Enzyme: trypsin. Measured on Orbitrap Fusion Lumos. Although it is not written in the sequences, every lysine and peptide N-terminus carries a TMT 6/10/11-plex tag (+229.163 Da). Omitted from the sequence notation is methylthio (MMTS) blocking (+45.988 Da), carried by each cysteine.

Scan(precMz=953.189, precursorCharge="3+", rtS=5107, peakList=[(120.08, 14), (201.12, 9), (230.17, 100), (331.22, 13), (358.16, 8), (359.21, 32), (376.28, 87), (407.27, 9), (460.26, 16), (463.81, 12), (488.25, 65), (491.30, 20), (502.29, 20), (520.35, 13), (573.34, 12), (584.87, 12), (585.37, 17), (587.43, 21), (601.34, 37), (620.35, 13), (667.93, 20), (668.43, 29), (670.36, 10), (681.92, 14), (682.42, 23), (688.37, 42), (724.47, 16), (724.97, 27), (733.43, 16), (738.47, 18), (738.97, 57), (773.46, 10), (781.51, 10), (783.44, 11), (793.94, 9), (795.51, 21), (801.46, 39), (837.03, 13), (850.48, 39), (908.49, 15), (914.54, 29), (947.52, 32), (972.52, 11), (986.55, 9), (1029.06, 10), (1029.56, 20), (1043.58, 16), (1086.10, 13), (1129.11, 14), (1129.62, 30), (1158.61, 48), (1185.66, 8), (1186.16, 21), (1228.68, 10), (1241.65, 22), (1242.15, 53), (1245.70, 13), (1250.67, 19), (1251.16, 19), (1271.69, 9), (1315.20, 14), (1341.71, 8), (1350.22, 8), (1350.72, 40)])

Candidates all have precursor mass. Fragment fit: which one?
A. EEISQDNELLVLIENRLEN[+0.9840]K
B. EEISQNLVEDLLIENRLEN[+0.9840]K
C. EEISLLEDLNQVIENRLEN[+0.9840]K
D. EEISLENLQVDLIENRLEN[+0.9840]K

Candidate C.

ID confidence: 0.99
Fragment ions: 376.28 [y1 +K] | 491.30 [y2 +N[+0.9840]] | 620.35 [y3 +E] | 733.43 [y4 +L] | 502.29 [y6++ +NR] | 1245.70 [y8 +IE] | 793.94 [y11++ +NQV] | 850.48 [y12++ +L] | 972.52 [y14++ +ED] | 1029.06 [y15++ +L] | 1129.11 [y17++ +SL] | 1185.66 [y18++ +I] | 359.21 [b1 +E] | 488.25 [b2 +E] | 601.34 [b3 +I] | 688.37 [b4 +S] | 801.46 [b5 +L] | 914.54 [b6 +L] | 1043.58 [b7 +E] | 1158.61 [b8 +D] | 1271.69 [b9 +L] | 1241.65 [b19++] | 986.55 [y6-NH3] | 1228.68 [y8-NH3] | 670.36 [b4-H2O] | 783.44 [b5-H2O] | 331.22 [a1] | 460.26 [a2] | 573.34 [a3] | 773.46 [a5] | 947.52 [precursor-NH3+++] | 201.12 [internal IS] | 358.16 [internal LED] | 230.17 [cleaved tag] | 1029.56 [y15++ M+1] | 1129.62 [y17++ M+1] | 1186.16 [y18++ M+1] | 1242.15 [b19++ M+1]